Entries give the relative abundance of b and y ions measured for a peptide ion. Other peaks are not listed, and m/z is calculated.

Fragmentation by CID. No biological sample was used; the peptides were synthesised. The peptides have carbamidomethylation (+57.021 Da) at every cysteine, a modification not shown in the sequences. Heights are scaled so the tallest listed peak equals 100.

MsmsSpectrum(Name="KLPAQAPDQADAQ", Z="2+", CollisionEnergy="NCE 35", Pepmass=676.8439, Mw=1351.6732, mzs=[218.114, 242.186, 333.140, 404.178, 410.276, 411.229, 510.777, 532.236, 538.335, 568.291, 603.809, 609.372, 647.263, 706.425, 744.316, 815.353, 821.452, 943.412, 949.510, 1014.449, 1020.547, 1111.501, 1135.574, 1206.611], intensities=[7, 11, 6, 6, 7, 2, 3, 9, 31, 7, 49, 80, 2, 3, 100, 55, 16, 13, 18, 3, 27, 70, 36, 70], assignment=["y2", "b2", "y3", "y4", "b4", "b8 2+", "b10 2+", "y5", "b5", "b11 2+", "b12 2+", "b6", "y6", "b7", "y7", "y8", "b8", "y9", "b9", "y10", "b10", "y11", "b11", "b12"])

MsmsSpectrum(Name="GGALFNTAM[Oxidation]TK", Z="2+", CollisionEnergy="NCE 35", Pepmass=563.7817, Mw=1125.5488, mzs=[186.087, 248.160, 299.171, 395.196, 446.240, 466.233, 471.242, 506.760, 535.271, 661.330, 681.324, 732.367, 828.392, 879.403, 941.476, 980.451], intensities=[8, 12, 25, 20, 41, 20, 23, 9, 1, 5, 73, 5, 100, 13, 6, 6], assignment=["b3", "y2", "b4", "y3", "b5", "y4", "y8 2+", "y9 2+", "y10 2+", "b7", "y6", "b8", "y7", "b9", "y8", "b10"])

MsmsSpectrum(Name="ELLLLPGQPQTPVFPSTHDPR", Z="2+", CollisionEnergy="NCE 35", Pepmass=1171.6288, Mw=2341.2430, mzs=[356.218, 387.199, 469.302, 524.258, 582.386, 625.305, 627.317, 679.439, 712.337, 736.460, 739.873, 803.902, 809.390, 832.413, 864.519, 880.939, 937.481, 956.458, 994.023, 1050.565, 1055.527, 1084.573, 1089.630, 1107.108, 1152.580, 1190.678, 1253.627, 1381.686, 1386.799, 1478.739, 1533.868, 1606.797, 1663.819, 1717.952, 1760.871, 1873.956, 1956.059], intensities=[5, 1, 15, 2, 13, 2, 1, 2, 3, 1, 6, 2, 55, 2, 18, 98, 29, 22, 16, 7, 3, 2, 5, 9, 52, 6, 11, 2, 6, 100, 10, 3, 5, 2, 95, 6, 2], assignment=["b3", "y3", "b4", "y4", "b5", "y5", "y11 2+", "b6", "y6", "b7", "y13 2+", "y14 2+", "y7", "y15 2+", "b8", "y16 2+", "y17 2+", "y8", "y18 2+", "y19 2+", "y9", "b20 2+", "b10", "y20 2+", "y10", "b11", "y11", "y12", "b13", "y13", "b14", "y14", "y15", "b16", "y16", "y17", "b18"])

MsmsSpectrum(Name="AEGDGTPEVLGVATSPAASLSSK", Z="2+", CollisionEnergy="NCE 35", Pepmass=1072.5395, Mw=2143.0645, mzs=[321.177, 434.261, 521.293, 531.205, 592.330, 757.300, 760.420, 807.441, 847.452, 856.368, 857.965, 886.475, 948.500, 969.452, 972.500, 1019.537, 1026.474, 1037.021, 1118.605, 1125.542, 1175.627, 1196.579, 1288.711, 1297.627, 1384.659, 1387.779, 1516.822, 1552.749, 1613.875, 1623.786, 1823.902], intensities=[2, 2, 8, 5, 4, 2, 39, 16, 32, 8, 3, 5, 34, 15, 10, 100, 5, 2, 16, 20, 85, 8, 53, 7, 8, 12, 2, 1, 47, 2, 1], assignment=["y3", "y4", "y5", "b6", "y6", "b8", "y8", "y17 2+", "y9", "b9", "y18 2+", "y19 2+", "y10", "b10", "y21 2+", "y11", "b11", "y22 2+", "y12", "b12", "y13", "b13", "y14", "b14", "b15", "y15", "y16", "b17", "y17", "b18", "b20"])

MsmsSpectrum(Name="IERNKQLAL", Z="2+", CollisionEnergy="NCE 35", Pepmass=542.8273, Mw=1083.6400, mzs=[203.139, 243.134, 316.223, 321.190, 343.713, 385.219, 399.235, 421.764, 441.761, 444.282, 477.280, 486.285, 513.278, 641.373, 686.420, 769.432, 842.521, 882.516, 953.553, 971.563], intensities=[3, 5, 1, 2, 8, 5, 4, 10, 31, 3, 51, 100, 5, 11, 4, 12, 3, 4, 1, 2], assignment=["y2", "b2", "y3", "b5 2+", "y6 2+", "b6 2+", "b3", "y7 2+", "b7 2+", "y4", "b8 2+", "y8 2+", "b4", "b5", "y6", "b6", "y7", "b7", "b8", "y8"])

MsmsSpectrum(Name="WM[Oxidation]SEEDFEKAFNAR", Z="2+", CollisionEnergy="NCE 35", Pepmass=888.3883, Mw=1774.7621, mzs=[334.122, 360.199, 421.154, 491.759, 507.267, 549.272, 550.197, 578.305, 599.740, 613.794, 635.258, 678.315, 679.239, 706.399, 708.792, 721.831, 765.814, 794.266, 795.349, 801.332, 835.442, 941.335, 982.510, 1070.377, 1097.537, 1198.472, 1226.580, 1269.509, 1355.623, 1416.578, 1442.655, 1530.621, 1601.658], intensities=[17, 17, 4, 1, 50, 5, 10, 94, 2, 11, 5, 10, 5, 77, 7, 100, 2, 32, 52, 6, 40, 7, 93, 17, 55, 11, 43, 17, 15, 12, 76, 4, 7], assignment=["b2", "y3", "b3", "y8 2+", "y4", "y9 2+", "b4", "y5", "b9 2+", "y10 2+", "b10 2+", "y11 2+", "b5", "y6", "b11 2+", "y12 2+", "b12 2+", "b6", "y13 2+", "b13 2+", "y7", "b7", "y8", "b8", "y9", "b9", "y10", "b10", "y11", "b11", "y12", "b12", "b13"])

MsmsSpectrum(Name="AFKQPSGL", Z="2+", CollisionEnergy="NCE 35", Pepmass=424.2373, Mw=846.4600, mzs=[132.102, 189.123, 219.113, 276.155, 330.179, 347.208, 358.690, 373.208, 388.719, 475.266, 501.267, 572.319, 629.362, 659.351, 716.373, 776.430], intensities=[2, 4, 27, 2, 1, 4, 2, 11, 15, 8, 10, 1, 100, 6, 4, 3], assignment=["y1", "y2", "b2", "y3", "b6 2+", "b3", "b7 2+", "y4", "y7 2+", "b4", "y5", "b5", "y6", "b6", "b7", "y7"])

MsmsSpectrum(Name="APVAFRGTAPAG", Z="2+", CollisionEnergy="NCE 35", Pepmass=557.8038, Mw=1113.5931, mzs=[169.097, 244.129, 268.166, 315.166, 339.203, 388.706, 400.724, 416.214, 424.225, 436.243, 473.235, 473.759, 484.769, 486.271, 520.288, 522.285, 629.337, 642.372, 699.394, 776.405, 800.441, 847.442, 871.478, 946.510, 968.531], intensities=[7, 43, 7, 17, 9, 1, 2, 2, 4, 7, 10, 3, 34, 6, 66, 25, 9, 12, 1, 18, 28, 21, 100, 16, 2], assignment=["b2", "y3", "b3", "y4", "b4", "y8 2+", "b8 2+", "y5", "y9 2+", "b9 2+", "y6", "y10 2+", "b10 2+", "b5", "b11 2+", "y11 2+", "y7", "b6", "b7", "y8", "b8", "y9", "b9", "y10", "b10"])

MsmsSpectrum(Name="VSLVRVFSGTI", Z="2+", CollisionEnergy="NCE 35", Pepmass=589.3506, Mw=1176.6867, mzs=[187.108, 233.150, 290.171, 300.192, 377.203, 399.260, 439.758, 444.769, 473.279, 496.300, 524.271, 539.816, 555.361, 623.340, 654.430, 779.441, 801.498, 878.509, 888.530, 945.552, 991.594, 1046.599, 1078.625], intensities=[3, 7, 9, 5, 15, 8, 1, 4, 3, 20, 80, 4, 18, 11, 26, 32, 100, 23, 49, 15, 18, 20, 4], assignment=["b2", "y2", "y3", "b3", "y4", "b4", "y8 2+", "b8 2+", "b9 2+", "y9 2+", "y5", "y10 2+", "b5", "y6", "b6", "y7", "b7", "y8", "b8", "b9", "y9", "b10", "y10"])

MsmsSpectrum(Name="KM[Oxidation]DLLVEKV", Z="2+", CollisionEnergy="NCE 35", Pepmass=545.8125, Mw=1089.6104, mzs=[246.181, 276.138, 358.704, 375.224, 391.165, 423.225, 474.292, 481.765, 487.273, 504.249, 587.376, 617.333, 700.460, 716.401, 815.487, 845.444, 962.523, 973.539], intensities=[32, 5, 6, 26, 18, 5, 29, 8, 46, 18, 9, 26, 23, 66, 17, 100, 45, 11], assignment=["y2", "b2", "b6 2+", "y3", "b3", "b7 2+", "y4", "y8 2+", "b8 2+", "b4", "y5", "b5", "y6", "b6", "y7", "b7", "y8", "b8"])